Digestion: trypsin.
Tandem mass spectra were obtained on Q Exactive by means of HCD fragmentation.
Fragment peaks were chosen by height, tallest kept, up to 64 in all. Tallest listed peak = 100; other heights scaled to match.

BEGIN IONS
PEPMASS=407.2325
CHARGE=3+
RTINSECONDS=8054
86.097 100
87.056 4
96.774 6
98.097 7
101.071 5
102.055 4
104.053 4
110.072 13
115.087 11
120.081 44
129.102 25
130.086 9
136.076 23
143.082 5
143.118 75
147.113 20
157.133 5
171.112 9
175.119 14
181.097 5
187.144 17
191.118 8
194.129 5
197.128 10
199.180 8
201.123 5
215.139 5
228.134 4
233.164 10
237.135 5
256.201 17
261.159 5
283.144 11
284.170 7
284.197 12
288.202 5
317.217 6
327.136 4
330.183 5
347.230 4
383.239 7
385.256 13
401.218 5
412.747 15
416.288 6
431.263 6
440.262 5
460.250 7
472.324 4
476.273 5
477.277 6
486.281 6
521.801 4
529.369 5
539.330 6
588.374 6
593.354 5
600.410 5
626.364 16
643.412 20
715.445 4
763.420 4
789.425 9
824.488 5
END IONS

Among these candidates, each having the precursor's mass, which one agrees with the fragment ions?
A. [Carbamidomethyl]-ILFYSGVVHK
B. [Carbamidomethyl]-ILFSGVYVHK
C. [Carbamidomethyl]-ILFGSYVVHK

A fits best. Tally of matched b and y ions: 9 for A, 7 for B and 7 for C.

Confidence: very likely
Peak identities: y1 +K = 147.113 | y2 +H = 284.170 | y3 +V = 383.239 | y5 +GV = 539.330 | y6 +S = 626.364 | y7 +Y = 789.425 | b1 +[Carbamidomethyl]-I = 171.112 | b2 +L = 284.197 | b3 +F = 431.263 | y1-H2O = 129.102 | y1-NH3 = 130.086 | a1 = 143.118 | a2 = 256.201 | LF-CO internal = 233.164 | VH internal = 237.135 | LF internal = 261.159 | imm. L/I = 86.097 | imm. H = 110.072 | imm. F = 120.081 | imm. Y = 136.076